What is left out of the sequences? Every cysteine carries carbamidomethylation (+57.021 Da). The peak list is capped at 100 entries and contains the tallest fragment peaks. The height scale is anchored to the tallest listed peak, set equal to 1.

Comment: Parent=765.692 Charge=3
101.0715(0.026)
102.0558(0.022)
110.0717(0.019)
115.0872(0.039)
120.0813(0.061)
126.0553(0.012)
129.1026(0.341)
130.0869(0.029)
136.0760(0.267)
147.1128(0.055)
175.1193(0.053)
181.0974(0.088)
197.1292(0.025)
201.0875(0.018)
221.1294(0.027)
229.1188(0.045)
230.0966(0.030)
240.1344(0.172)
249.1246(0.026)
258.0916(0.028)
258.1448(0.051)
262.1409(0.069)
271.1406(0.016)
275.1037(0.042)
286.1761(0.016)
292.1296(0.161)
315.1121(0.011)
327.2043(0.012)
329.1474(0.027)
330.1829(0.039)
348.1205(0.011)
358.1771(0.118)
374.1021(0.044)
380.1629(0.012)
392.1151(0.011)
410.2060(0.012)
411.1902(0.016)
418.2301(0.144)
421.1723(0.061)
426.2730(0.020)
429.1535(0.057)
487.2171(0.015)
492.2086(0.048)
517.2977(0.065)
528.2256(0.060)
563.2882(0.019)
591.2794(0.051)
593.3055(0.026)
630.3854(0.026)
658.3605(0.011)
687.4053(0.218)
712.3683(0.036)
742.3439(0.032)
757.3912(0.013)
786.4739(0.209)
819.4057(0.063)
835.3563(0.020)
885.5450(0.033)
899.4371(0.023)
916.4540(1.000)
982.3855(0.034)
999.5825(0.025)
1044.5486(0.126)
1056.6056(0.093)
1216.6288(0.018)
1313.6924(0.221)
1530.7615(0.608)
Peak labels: 147.1128 = y(1)+, 262.1409 = y(2)+, 418.2301 = y(4)+, 517.2977 = y(5)+, 630.3854 = y(6)+, 687.4053 = y(7)+, 786.4739 = y(8)+, 885.5450 = y(9)+, 999.5825 = y(10)+, 1056.6056 = y(11)+, 1216.6288 = y(12)+, 1313.6924 = y(13)+, 292.1296 = b(2)+, 421.1723 = b(3)+, 492.2086 = b(4)+, 591.2794 = b(5)+, 835.3563 = b(7)+, 982.3855 = b(8)+, 129.1026 = y(1)-H2O+, 130.0869 = y(1)-NH3+, 275.1037 = b(2)-NH3+, 271.1406 = internal GNV, 315.1121 = internal PCG, 327.2043 = internal GLVG, 329.1474 = internal QEA, 374.1021 = internal EDM(+15.99)-H2O, 392.1151 = internal EDM(+15.99), 429.1535 = internal PCGN, 528.2256 = internal PCGNV, 101.0715 = imm Q, 102.0558 = imm E, 136.0760 = imm Y
Peptide call: YQEAVEDM(+15.99)PCGNVVGLVGVDK, 0.99
Modified residues: oxidation on M8
Elemental formula: C97H155N25O35S2
Calculated mass: 2294.0559 Da
Intensity explained: 46%
Cleavages seen: 17 of 20
Protein match: Elongation factor 2 (Tb10.70.2650, Q38BE4)
Position in protein: 442-462
Taxon: Trypanosoma brucei
Observed mass: 2294.054 Da

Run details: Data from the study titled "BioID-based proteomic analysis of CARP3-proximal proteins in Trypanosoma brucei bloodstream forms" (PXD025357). The material is from Trypanosoma brucei. Experimental condition: material: cells; time: bloodstream form. Cleaved with trypsin. Instrument | Q Exactive. Fragments with a clear isotope pattern were recalculated as singly charged ions.